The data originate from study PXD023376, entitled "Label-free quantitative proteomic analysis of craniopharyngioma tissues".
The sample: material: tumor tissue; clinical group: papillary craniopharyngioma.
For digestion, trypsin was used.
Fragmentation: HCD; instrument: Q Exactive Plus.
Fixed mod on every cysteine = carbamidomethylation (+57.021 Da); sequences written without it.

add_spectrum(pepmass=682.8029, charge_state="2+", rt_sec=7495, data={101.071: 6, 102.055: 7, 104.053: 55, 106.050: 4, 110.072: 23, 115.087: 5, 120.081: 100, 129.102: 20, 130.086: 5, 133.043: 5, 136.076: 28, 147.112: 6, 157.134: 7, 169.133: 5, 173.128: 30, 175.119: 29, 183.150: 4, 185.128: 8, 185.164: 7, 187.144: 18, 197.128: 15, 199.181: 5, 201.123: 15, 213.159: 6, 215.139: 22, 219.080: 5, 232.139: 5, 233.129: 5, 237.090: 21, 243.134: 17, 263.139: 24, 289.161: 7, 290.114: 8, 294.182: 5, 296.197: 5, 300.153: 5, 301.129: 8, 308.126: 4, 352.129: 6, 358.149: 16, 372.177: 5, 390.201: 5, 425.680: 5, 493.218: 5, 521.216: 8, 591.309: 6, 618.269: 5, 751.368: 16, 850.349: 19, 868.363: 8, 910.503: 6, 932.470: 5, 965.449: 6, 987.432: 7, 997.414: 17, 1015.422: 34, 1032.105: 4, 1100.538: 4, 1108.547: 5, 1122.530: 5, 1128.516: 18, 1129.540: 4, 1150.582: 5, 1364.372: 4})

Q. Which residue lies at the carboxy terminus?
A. Serine, i.e. S.

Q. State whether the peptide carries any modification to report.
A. The answer is no.

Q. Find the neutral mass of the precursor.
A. 1363.591 Da, where the mass equals 2 times (m/z − 1.00728).

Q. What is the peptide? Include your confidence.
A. YHGYPYSFLMS
Confidence: 99%

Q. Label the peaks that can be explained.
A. imm(M) (104.053), y_1+ (106.050), imm(H) (110.072), imm(F) (120.081), imm(Y) (136.076), y_2-H2O+ (219.080), y_2+ (237.090), b_2+ (301.129), b_3+ (358.149), b_7-H2O++ (425.680), a_4+ (493.218), b_4+ (521.216), b_5+ (618.269), b_7-H2O+ (850.349), b_7+ (868.363), a_8+ (987.432), b_8-H2O+ (997.414), b_8+ (1015.422), b_9+ (1128.516)

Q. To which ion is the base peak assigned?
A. Peak m/z 120.081 -> imm(F): the immonium ion of phenylalanine.

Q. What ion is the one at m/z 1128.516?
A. m/z 1128.516 represents b_9+, namely the first 9 residues (YHGYPYSFL), charge 1+.